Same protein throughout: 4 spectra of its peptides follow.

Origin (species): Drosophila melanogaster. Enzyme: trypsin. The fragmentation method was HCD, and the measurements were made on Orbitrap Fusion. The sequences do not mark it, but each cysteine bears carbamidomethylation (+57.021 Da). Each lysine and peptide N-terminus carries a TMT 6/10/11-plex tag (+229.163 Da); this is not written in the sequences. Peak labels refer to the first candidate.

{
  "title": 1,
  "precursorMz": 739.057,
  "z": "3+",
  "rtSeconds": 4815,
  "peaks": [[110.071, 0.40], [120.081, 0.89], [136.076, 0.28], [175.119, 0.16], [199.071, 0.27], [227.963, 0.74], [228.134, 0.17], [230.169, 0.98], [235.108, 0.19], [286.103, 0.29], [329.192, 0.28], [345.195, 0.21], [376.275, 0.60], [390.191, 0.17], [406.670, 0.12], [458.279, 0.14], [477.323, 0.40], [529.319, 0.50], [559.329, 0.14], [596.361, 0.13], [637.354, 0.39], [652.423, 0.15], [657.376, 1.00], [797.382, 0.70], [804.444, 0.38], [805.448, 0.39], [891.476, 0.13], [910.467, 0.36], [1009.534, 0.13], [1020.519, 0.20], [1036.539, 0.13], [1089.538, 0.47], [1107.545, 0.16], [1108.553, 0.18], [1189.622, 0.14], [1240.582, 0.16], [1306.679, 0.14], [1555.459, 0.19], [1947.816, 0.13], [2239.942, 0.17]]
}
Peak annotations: 376.275 y1 +K | 477.323 y2 +T | 637.354 y3 +C | 797.382 y4 +C | 910.467 y5 +I | 1009.534 y6 +V | 345.195 b1 +D | 458.279 b2 +L | 529.319 b3 +A | 657.376 b4 +Q | 804.444 b5 +F | 891.476 b6 +S | 1020.519 b7 +E | 1107.545 b8 +S | 390.191 y4-H2O^2 | 1306.679 y9-H2O | 1089.538 b8-H2O | 235.108 internal FS | 120.081 immonium F | 230.169 cleaved tag | 805.448 b5 isotope | 1108.553 b8 isotope
Possible identities:
#1 DLAQFSESVVICCTK	0.99

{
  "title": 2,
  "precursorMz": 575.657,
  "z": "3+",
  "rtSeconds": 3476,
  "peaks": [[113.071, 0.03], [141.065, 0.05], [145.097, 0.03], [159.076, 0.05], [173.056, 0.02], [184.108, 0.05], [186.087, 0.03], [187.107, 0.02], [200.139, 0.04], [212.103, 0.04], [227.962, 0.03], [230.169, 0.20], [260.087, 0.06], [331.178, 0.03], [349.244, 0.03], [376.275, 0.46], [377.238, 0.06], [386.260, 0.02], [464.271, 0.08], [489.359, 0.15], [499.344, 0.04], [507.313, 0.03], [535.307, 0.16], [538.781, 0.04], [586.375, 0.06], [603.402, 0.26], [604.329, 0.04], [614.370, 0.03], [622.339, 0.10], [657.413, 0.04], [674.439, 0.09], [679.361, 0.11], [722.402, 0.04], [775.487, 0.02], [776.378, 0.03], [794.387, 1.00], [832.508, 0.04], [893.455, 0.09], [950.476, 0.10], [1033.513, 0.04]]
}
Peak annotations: 376.275 y1 +K | 489.359 y2 +I | 603.402 y3 +N | 674.439 y4 +A | 775.487 y5 +T | 832.508 y6 +G | 377.238 b1 +F | 464.271 b2 +S | 535.307 b3 +A | 622.339 b4 +S | 679.361 b5 +G | 794.387 b6 +D | 893.455 b7 +V | 950.476 b8 +G | 586.375 y3-NH3 | 657.413 y4-NH3 | 604.329 b4-H2O | 776.378 b6-H2O | 1033.513 b9-H2O | 349.244 a1 | 507.313 a3 | 141.065 internal SA-H2O | 159.076 internal SA | 173.056 internal GD | 186.087 internal AN | 260.087 internal SGD | 230.169 cleaved tag
Possible identities:
#1 FSASGDVGTANIK	0.99

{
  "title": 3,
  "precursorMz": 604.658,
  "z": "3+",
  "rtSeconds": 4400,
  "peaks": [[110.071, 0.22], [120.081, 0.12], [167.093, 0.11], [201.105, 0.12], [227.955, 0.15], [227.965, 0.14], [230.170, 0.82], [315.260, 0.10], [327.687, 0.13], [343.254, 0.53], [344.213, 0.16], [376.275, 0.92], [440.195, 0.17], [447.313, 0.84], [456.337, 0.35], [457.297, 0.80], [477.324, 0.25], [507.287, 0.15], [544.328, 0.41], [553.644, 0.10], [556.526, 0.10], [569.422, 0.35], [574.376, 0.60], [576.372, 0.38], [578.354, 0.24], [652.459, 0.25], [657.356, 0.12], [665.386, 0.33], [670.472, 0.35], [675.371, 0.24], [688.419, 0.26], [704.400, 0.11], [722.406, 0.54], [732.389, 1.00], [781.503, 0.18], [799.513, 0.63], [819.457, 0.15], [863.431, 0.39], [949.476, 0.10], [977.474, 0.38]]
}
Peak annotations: 376.275 y1 +K | 447.313 y2 +A | 578.354 y3 +M | 665.386 y4 +S | 722.406 y5 +G | 344.213 b1 +N | 457.297 b2 +L | 544.328 b3 +S | 675.371 b4 +M | 732.389 b5 +G | 863.431 b6 +M | 977.474 b7 +N | 704.400 y5-H2O | 657.356 b4-H2O | 949.476 a7 | 230.170 cleaved tag
Possible identities:
#1 NLSMGMNLGSMAK	0.99

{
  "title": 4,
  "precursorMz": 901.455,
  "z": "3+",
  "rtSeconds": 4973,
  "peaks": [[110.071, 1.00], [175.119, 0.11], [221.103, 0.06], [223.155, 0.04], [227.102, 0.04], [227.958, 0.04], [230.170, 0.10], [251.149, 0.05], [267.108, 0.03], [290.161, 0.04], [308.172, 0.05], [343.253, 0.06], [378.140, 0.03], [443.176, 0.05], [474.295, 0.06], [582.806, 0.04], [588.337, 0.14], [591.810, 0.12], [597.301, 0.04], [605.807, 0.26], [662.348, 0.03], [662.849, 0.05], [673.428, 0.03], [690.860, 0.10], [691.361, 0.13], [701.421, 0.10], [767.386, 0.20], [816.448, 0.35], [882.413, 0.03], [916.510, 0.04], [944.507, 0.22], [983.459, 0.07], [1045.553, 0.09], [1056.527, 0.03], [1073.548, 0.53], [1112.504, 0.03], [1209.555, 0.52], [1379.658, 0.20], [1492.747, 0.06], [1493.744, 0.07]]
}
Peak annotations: 175.119 y1 +R | 767.386 y6 | 882.413 y7 +D | 983.459 y8 +T | 1112.504 y9 +E | 1209.555 y10 +P | 1379.658 y12 +GI | 1492.747 y13 +L | 343.253 b1 +L | 474.295 b2 +M | 588.337 b3 +N | 701.421 b4 +L | 816.448 b5 +D | 944.507 b6 +Q | 1073.548 b7 +E | 605.807 b8^2 +H | 662.348 b9^2 +L | 690.860 b10^2 +G | 1056.527 b7-NH3 | 673.428 a4 | 916.510 a6 | 1045.553 a7 | 223.155 internal HL-CO | 227.102 internal PE | 251.149 internal HL | 267.108 internal EH | 308.172 internal HLG | 443.176 internal PETD | 110.071 immonium H | 230.170 cleaved tag | 662.849 b9^2 isotope | 691.361 b10^2 isotope | 1493.744 y13 isotope
Possible identities:
#1 LMNLDQEHLGIPETDFSCVVR	0.99

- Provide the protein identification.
  Proliferating cell nuclear antigen (PCNA, P17917).

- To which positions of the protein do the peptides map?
  NLSMGMNLGSMAK (65-77), LMNLDQEHLGIPETDFSCVVR (118-138), DLAQFSESVVICCTK (150-164), FSASGDVGTANIK (169-181).

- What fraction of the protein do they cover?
  The peptides include 62 of the 260 residues of the protein (24%).